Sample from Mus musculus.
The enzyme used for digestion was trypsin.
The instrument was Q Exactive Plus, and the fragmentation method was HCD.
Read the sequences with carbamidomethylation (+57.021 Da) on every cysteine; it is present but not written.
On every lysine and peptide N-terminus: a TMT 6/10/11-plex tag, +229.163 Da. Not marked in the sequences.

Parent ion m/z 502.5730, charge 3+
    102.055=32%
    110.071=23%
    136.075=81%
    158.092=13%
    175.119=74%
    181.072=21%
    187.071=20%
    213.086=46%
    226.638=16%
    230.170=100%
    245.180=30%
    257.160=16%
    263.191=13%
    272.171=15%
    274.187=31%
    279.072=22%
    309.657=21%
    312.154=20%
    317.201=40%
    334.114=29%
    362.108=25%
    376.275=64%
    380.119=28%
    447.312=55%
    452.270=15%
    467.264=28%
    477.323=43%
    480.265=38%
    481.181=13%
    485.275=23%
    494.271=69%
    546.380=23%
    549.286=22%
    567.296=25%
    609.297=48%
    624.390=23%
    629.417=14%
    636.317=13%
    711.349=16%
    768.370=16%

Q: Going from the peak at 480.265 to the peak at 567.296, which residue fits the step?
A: Taking the difference yields 87.031, in agreement with serine (S), residue mass 87.032.

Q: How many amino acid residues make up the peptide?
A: It has 12 residues.

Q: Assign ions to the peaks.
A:
175.12 → y1 +R
274.19 → y2 +V
494.27 → y4 +GY
609.30 → y5 +D
317.20 → b1 +S
480.27 → b2 +Y
567.30 → b3 +S
711.35 → b5 +SG
768.37 → b6 +G
158.09 → y1-NH3
257.16 → y2-NH3
549.29 → b3-H2O
636.32 → b4-H2O
452.27 → a2
187.07 → int(GE)
102.06 → imm. E
136.08 → imm. Y
230.17 → tag ion

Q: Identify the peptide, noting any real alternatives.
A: SYSSGGEDGYVR
Certainty: very high, 99%

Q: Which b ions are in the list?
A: b1, b2, b3, b5 and b6.

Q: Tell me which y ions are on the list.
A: y1, y2, y4 and y5.